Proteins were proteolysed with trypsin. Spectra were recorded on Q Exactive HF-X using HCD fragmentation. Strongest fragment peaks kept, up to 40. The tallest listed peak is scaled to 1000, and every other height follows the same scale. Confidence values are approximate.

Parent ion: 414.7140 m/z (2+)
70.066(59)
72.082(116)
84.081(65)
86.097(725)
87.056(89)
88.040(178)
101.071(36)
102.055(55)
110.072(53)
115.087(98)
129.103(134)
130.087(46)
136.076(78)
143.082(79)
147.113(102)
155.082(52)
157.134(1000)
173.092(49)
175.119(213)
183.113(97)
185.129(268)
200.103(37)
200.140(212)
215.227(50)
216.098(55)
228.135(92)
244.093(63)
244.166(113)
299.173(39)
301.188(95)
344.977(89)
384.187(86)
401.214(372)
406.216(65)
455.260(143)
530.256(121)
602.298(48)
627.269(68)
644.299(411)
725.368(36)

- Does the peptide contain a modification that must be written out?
  No, none.

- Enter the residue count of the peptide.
  A total of 7 residues.

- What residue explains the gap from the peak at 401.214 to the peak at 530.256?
  The separation is 129.042, consistent with glutamate (E) at residue mass 129.043.

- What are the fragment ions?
  175.119: y(1), 401.214: y(3), 530.256: y(4), 644.299: y(5), 185.129: b(2), 299.173: b(3), 384.187: y(3)-17, 627.269: y(5)-17, 157.134: a(2), 200.140: int(LN-28), 216.098: int(NE-28), 228.135: int(LN), 244.093: int(NE), 70.066: Imm-P, 86.097: Imm-L/I, 87.056: Imm-N, 102.055: Imm-E

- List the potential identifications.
  1. ALNEPER 0.95

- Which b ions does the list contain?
  b2 and b3.

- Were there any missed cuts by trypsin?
  There are none.

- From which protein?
  60S ribosomal protein L12 (Esi_0194_0014, D7FPM0), residues 84 to 90.

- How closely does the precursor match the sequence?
  m/z calculated: 414.7141. Resulting error: -0.3 ppm.